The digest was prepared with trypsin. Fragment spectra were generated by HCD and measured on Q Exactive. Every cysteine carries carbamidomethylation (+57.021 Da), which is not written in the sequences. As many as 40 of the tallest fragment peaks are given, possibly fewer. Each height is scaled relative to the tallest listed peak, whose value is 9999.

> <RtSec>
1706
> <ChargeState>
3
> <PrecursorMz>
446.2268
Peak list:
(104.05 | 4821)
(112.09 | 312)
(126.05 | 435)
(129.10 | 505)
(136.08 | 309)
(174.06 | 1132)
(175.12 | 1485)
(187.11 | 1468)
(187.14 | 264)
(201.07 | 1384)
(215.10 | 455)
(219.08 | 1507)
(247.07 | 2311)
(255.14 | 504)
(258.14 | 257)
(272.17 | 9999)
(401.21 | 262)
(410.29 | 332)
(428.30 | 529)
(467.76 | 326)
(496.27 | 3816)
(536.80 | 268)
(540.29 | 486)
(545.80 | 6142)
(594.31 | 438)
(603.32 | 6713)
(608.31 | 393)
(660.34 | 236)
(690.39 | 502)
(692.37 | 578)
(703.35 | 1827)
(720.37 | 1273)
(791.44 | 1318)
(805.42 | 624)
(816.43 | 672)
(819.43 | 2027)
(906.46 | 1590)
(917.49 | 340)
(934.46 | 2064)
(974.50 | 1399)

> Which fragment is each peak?
y1+ 175.12; y2+ 272.17; y3+ 401.21; y7++ 467.76; y8++ 496.27; y9++ 545.80; y10++ 603.32; b2+ 247.07; y2-NH3+ 255.14; y4-NH3+ 540.29; y5-NH3+ 703.35; y6-NH3+ 816.43; y7-NH3+ 917.49; y8-NH3+ 974.50; y9-H2O++ 536.80; y10-H2O++ 594.31; a2+ 219.08; int DV-CO 187.11; int DV 215.10; int VGT 258.14; immonium M 104.05; immonium R-NH3 112.09; immonium Y 136.08

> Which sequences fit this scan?
MDVGTIYREPR (0.99)

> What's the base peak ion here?
m/z 272.17 corresponds to y2+, i.e. the last 2 residues (PR), charge 1+.

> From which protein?
Dysferlin (DYSF, O75923), residues 303 to 313.

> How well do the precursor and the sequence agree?
A theoretical m/z of 446.2274 puts the error at -1.5 ppm.